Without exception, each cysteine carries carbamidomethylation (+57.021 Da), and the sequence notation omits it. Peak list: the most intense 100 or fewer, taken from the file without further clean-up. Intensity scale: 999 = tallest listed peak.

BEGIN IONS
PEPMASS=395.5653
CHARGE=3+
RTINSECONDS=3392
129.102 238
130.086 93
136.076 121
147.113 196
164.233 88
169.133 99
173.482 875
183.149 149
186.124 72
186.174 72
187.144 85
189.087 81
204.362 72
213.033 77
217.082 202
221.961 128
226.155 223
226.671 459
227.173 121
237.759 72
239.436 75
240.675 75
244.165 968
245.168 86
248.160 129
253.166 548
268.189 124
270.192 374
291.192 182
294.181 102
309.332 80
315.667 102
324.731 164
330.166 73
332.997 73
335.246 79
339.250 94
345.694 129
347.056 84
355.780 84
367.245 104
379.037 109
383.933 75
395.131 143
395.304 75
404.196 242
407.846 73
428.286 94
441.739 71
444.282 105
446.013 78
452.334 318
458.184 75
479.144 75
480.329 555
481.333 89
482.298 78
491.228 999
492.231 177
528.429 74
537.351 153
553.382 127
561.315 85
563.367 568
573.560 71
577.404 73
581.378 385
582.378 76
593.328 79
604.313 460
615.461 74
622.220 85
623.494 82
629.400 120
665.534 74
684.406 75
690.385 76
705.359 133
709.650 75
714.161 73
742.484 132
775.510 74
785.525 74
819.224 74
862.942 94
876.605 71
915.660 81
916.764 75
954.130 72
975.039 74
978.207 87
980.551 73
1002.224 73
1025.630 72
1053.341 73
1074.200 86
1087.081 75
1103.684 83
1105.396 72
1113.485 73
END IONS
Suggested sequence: LRPLTLSCPK [firm]
Mods: only the fixed ones; Molecular formula: C52H93N15O14S; Mass error: -0.5 ppm; Protein match: mannose-1-phosphate guanylyltransferase (CHLRE_16g672800v5, A8J3F9); Taxon: Chlamydomonas reinhardtii; Precursor neutral mass: 1183.674 Da; Order not shown by the fragments: L1-R2
Assignments: y1-H2O+ at 129.102; y1-NH3+ at 130.086; y1+ at 147.113; y2-H2O+ at 226.155; y2+ at 244.165; y2+ M+1 at 245.168; b2-NH3+ at 253.166; b2+ at 270.192; b5++ at 291.192; a3+ at 339.250; b3+ at 367.245; y3+ at 404.196; a4+ at 452.334; b4+ at 480.329; b4+ M+1 at 481.333; y4+ at 491.228; y4+ M+1 at 492.231; a5+ at 553.382; b5-H2O+ at 563.367; b5+ at 581.378; b5+ M+1 at 582.378; y5+ at 604.313; y6+ at 705.359

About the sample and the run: Organism: Chlamydomonas reinhardtii. Sample details: material: soluble secretome of mating gametes; extract: SDS-PAGE gel slice, tryptic digest. enzyme=trypsin. Spectra from Orbitrap Fusion, fragmentation method HCD.